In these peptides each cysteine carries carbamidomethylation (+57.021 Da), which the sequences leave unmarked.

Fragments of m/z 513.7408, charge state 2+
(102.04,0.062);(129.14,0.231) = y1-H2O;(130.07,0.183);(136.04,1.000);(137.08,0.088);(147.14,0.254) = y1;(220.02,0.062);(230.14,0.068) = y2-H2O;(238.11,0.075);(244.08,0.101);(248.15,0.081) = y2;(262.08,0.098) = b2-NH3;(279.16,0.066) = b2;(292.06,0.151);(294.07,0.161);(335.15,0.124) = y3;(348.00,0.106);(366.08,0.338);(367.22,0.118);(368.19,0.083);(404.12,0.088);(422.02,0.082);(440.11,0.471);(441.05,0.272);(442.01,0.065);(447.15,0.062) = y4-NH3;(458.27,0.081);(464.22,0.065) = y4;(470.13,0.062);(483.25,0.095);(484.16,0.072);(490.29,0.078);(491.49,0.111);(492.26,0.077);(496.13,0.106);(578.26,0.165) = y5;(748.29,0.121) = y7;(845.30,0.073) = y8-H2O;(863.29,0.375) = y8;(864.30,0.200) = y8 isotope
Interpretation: YN(+0.98)GINESTK - 99%
Theoretical neutral mass: 1025.4666 Da
Observed mass: 1025.467 Da

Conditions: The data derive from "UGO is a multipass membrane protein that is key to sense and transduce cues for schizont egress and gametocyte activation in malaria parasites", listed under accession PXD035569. Species of origin: Plasmodium berghei anka. Sample conditions: strain: ANKA; material: purified gametocytes; extract: co-immunoprecipitation, on-bead trypsin digest. For these measurements the instrument was Orbitrap Fusion Lumos. Low-resolution MS/MS; allow 0.5 m/z on fragment masses.